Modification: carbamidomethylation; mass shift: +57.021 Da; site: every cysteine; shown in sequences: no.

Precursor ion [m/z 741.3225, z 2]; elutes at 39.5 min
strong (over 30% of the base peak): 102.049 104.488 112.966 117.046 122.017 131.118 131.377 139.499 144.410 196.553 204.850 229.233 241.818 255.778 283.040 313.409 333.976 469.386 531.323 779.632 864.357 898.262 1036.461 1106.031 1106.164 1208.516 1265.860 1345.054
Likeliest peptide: ICGDSECEGLVSR 0.90
Precursor mass error: +1.2 ppm
Explained intensity: 13%
Backbone bonds with an ion: 3 of 12
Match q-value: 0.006
Protein: SH3 domain-containing protein (mia2, A0A671XAJ0)
Explained peaks:
1208.516	y11
531.323	y5
1036.461	y9

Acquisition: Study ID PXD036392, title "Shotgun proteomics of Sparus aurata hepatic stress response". Organism(s): Sparus aurata. Enzyme used for proteolysis: trypsin. Instrument: Q Exactive.